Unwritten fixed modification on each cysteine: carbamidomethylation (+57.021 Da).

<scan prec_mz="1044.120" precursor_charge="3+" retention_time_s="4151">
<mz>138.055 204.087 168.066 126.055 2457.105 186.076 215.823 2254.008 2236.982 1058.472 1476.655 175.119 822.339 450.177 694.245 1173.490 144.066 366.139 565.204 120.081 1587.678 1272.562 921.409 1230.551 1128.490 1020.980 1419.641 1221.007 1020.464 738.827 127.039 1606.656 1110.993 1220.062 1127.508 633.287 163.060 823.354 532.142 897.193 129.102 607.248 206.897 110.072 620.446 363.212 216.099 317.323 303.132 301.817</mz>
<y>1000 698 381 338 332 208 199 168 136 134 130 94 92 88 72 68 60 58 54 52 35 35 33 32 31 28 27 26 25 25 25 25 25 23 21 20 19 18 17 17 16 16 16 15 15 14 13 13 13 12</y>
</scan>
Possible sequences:
  TNSSFIQGFVDHVKEDCDR with an N-glycan of about 876 Da, composition not settled [90%]
Observed mass: 3129.338 Da
Assignments: 110.072 [H immonium]; 120.081 [F immonium]; 138.055 [ox HexNAc fragment]; 144.066 [ox HexNAc fragment]; 168.066 [ox HexNAc-2H2O]; 175.119 [y1]; 186.076 [ox HexNAc-H2O]; 204.087 [ox HexNAc]; 216.099 [b2]; 303.132 [b3]; 366.139 [ox HexHexNAc]; 450.177 [y3]; 565.204 [y4]; 633.287 [b6-NH3]; 694.245 [y5]; 738.827 [y12 2+]; 822.339 [y6]; 921.409 [y7]; 1058.472 [y8]; 1127.508 [Y0 2+]; 1173.490 [y9]; 1272.562 [y10]; 1419.641 [y11]; 1476.655 [y12]; 1587.678 [y13-NH3]; 2254.008 [Y0]; 2457.105 [Y1]

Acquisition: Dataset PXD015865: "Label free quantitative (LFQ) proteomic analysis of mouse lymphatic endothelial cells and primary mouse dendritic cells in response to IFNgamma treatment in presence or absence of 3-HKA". Organism: Mus musculus. The sample: extract: total cell lysate, 1D gel bands. The peptides come from proteins digested with trypsin. Analysis was carried out on Q Exactive.